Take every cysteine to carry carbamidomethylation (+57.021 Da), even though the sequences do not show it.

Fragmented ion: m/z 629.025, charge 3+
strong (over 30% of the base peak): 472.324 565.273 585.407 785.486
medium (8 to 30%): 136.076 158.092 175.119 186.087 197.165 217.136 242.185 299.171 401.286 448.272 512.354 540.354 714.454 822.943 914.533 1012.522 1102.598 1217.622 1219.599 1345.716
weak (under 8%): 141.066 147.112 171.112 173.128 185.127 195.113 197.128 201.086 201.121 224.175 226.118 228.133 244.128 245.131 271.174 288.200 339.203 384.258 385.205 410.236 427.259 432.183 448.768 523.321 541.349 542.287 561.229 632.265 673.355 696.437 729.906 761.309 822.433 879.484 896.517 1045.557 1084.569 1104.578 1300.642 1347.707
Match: KINAIKDGMEAEIALLR
P(correct): 99%
PTMs: none; Molecular formula: C82H145N23O25S; Matched intensity: 67%; Cleavages seen: 14 of 16; Protein: C-type lectin domain-containing protein (DPMN_100969, A0A9D4R7X0); Protein positions: 29-45; Precursor neutral mass: 1884.053 Da; Residues whose order the peaks leave open: K1-I2, N3-A4
Annotated peaks:
472.324 y4
785.486 y7
585.407 y5
1217.622 y11
299.171 INA internal
175.119 y1
914.533 y8
714.454 y6
1102.598 y10
1345.716 y12
186.087 NA internal
540.354 b5
158.092 y1-NH3
401.286 y3
512.354 a5
242.185 b2
673.355 y12++
288.200 y2
271.174 y2-NH3
228.133 IN internal
427.259 b4
822.433 y15++
1045.557 y9
896.517 y8-H2O
523.321 b5-NH3
448.768 y8-H2O++
384.258 y3-NH3
696.437 y6-H2O
224.175 b2-H2O
339.203 b3-NH3
542.287 b10-NH3++
185.127 AI internal
1084.569 y10-H2O
385.205 AEIA internal
244.128 KD internal
201.086 EA internal
729.906 y13++
1300.642 b12
410.236 b4-NH3

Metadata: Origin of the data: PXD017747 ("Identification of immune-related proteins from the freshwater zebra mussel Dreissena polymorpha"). Taxonomy: Dreissena polymorpha. The peptides result from digestion with trypsin. Acquired on Q Exactive HF.